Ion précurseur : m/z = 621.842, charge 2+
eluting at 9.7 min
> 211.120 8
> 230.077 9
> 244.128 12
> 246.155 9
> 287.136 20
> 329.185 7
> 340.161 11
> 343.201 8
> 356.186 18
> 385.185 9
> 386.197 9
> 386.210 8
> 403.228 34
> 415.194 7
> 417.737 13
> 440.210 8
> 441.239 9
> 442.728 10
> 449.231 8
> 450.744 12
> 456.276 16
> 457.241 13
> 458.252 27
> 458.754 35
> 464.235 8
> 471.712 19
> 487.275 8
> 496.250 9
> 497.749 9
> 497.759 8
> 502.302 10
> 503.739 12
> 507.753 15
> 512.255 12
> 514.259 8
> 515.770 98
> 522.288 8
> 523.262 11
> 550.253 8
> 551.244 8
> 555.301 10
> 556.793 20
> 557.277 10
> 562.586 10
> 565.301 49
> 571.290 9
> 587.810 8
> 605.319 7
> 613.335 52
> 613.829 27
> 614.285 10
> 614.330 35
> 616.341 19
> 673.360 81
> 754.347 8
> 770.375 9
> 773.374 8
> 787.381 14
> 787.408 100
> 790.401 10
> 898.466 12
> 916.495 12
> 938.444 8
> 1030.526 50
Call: LVDKNGNVVER
Certainty: 0.99
Modified residues: none; Chemical formula: C52H91N17O18; Theoretical neutral mass: 1241.6728 Da; Explained intensity: 56%; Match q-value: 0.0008; Precursor neutral mass: 1241.669 Da; Peptide ends: one end was not made by the enzyme
Fragment annotation:
> 211.120 8 (?)
> 230.077 9 (?)
> 244.128 12 (int. DK)
> 246.155 9 (?)
> 287.136 20 (y2-17)
> 329.185 7 (?)
> 340.161 11 (?)
> 343.201 8 (?)
> 356.186 18 (?)
> 385.185 9 (int. NGNV)
> 386.197 9 (y3-17)
> 386.210 8 (?)
> 403.228 34 (y3)
> 415.194 7 (int. DKNG)
> 417.737 13 (?)
> 440.210 8 (?)
> 441.239 9 (?)
> 442.728 10 (?)
> 449.231 8 (?)
> 450.744 12 (?)
> 456.276 16 (b4)
> 457.241 13 (int. VDKN)
> 458.252 27 (y8^2)
> 458.754 35 (?)
> 464.235 8 (?)
> 471.712 19 (?)
> 487.275 8 (?)
> 496.250 9 (?)
> 497.749 9 (?)
> 497.759 8 (?)
> 502.302 10 (y4)
> 503.739 12 (?)
> 507.753 15 (?)
> 512.255 12 (?)
> 514.259 8 (?)
> 515.770 98 (y9^2)
> 522.288 8 (?)
> 523.262 11 (?)
> 550.253 8 (?)
> 551.244 8 (?)
> 555.301 10 (?)
> 556.793 20 (y10-17^2)
> 557.277 10 (?)
> 562.586 10 (?)
> 565.301 49 (y10^2)
> 571.290 9 (?)
> 587.810 8 (?)
> 605.319 7 (?)
> 613.335 52 (p-17^2)
> 613.829 27 (?)
> 614.285 10 (?)
> 614.330 35 (?)
> 616.341 19 (y5)
> 673.360 81 (y6)
> 754.347 8 (?)
> 770.375 9 (y7-17)
> 773.374 8 (?)
> 787.381 14 (?)
> 787.408 100 (y7)
> 790.401 10 (?)
> 898.466 12 (y8-17)
> 916.495 12 (?)
> 938.444 8 (?)
> 1030.526 50 (y9)

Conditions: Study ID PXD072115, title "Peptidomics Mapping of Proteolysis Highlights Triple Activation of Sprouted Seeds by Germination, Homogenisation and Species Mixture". The experiment used timsTOF Pro as its mass spectrometer.